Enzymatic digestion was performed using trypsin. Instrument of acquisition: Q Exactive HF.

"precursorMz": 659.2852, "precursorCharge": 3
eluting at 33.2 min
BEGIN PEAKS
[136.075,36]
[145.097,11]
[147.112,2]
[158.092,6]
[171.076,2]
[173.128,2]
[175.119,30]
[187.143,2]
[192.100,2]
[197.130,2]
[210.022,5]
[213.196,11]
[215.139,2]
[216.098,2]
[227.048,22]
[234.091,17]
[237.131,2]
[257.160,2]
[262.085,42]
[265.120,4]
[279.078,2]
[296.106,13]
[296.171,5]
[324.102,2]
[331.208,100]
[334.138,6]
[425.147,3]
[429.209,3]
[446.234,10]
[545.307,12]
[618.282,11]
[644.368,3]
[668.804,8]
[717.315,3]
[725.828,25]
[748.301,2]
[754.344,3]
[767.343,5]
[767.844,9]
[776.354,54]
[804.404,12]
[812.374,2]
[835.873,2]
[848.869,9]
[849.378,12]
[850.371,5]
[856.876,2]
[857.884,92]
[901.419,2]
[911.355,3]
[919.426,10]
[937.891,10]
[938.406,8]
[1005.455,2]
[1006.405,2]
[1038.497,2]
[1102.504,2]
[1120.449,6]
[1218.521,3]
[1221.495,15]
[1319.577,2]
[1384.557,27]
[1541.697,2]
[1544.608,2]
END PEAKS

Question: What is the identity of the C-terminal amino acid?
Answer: Arginine (R)

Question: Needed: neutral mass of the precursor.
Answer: Using (m/z − 1.00728) × 3, the mass is 1974.834 Da.

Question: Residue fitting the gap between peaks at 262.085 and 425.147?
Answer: The step is 163.062; tyrosine (Y) has residue mass 163.063 and matches it.

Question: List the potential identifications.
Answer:
#1 TC(cam)YTNTC(cam)RDC(cam)VVDGVR 99%

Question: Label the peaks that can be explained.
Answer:
331.208	y3
857.884	y14²⁺
776.354	y13²⁺
262.085	b2
136.075	imm. Y
175.119	y1
725.828	y12²⁺
234.091	a2
296.106	int C(cam)Y-CO
545.307	y5
849.378	y14-NH3²⁺
804.404	y7
618.282	y10²⁺
937.891	y15²⁺
446.234	y4
919.426	y8
767.844	y13-NH3²⁺
848.869	y14-H2O²⁺
668.804	y11²⁺
158.092	y1-NH3
767.343	y13-H2O²⁺
265.120	int YT
717.315	y12-NH3²⁺
429.209	y4-NH3
1218.521	y10-NH3
425.147	b3
644.368	y6
324.102	int C(cam)Y
257.160	y2-NH3
901.419	y8-H2O
1319.577	y11-NH3
216.098	int TN

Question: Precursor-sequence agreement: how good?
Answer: m/z (calc) = 659.2855; error = -0.4 ppm.

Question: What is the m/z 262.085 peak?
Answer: mz=262.085; ion=b2; description=the first 2 residues (TC), charge 1+

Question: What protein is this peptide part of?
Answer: Uncharacterized protein (DPMN_031324, A0A9D4RH80), residues 852 to 867.

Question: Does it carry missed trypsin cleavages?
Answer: 1, namely after R8.